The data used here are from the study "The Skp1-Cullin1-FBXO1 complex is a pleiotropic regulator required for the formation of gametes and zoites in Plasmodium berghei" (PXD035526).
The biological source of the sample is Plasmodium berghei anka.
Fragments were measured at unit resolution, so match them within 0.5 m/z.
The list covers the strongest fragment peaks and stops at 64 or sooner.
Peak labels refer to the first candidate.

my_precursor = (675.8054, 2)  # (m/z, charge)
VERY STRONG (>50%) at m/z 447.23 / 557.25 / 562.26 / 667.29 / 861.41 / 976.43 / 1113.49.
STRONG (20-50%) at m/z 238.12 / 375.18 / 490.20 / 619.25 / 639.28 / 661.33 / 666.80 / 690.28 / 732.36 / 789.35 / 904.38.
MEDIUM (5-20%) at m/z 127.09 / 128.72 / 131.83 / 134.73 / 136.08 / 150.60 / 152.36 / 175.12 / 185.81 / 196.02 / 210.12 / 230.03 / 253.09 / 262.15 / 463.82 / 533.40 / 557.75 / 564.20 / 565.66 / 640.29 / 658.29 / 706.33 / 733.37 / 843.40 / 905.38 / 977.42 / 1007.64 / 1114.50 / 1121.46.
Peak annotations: 230.03 b2 | 262.15 y2 | 375.18 y3 | 490.20 y4 or b4 | 619.25 y9(2+) | 666.80 p-H2O(2+) | 843.40 b6-H2O or y6-H2O | 861.41 y6 | 976.43 b7 | 977.42 b7+i | 1121.46 y8
Suggested sequence: NN[Deamidated]LFY[Phospho]KDLDK (medium, 80%); or N[Deamidated]NLFY[Phospho]KDLDK (very low, 15%)
Too few site-determining ions to place the modification firmly.